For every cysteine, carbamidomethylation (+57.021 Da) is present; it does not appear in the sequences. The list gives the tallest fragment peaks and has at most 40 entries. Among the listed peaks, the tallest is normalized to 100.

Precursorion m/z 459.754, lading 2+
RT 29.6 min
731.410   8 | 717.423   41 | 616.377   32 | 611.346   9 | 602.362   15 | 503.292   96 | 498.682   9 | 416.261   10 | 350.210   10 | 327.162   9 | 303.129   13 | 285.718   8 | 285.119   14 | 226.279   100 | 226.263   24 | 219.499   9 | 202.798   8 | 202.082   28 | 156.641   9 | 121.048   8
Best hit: SNTISAVAR (99%)
Mods: none; Molecular formula: C37H67N13O14; Monoisotopic mass: 917.4930 Da; Matched intensity: 53%; From protein: asparagine--tRNA ligase (CHLRE_03g193800v5, A0A2K3DYJ4); Location: 87-95; Species: Chlamydomonas reinhardtii
Fragment ions:
731.410   8 ? | 717.423   41 y7 | 616.377   32 y6 | 611.346   9 ? | 602.362   15 ? | 503.292   96 y5 | 498.682   9 ? | 416.261   10 y4 | 350.210   10 y7-18^2+ | 327.162   9 ? | 303.129   13 b3 | 285.718   8 ? | 285.119   14 b3-18 | 226.279   100 ? | 226.263   24 ? | 219.499   9 ? | 202.798   8 ? | 202.082   28 b2 | 156.641   9 ? | 121.048   8 ?

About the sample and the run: Organisms in this study: Synechocystis sp. PCC 6803 and Chlamydomonas reinhardtii. Conditions of this sample: extract: co-immunoprecipitation eluate, in-gel trypsin digest. Proteolysis: trypsin. Precursor fragmentation: HCD.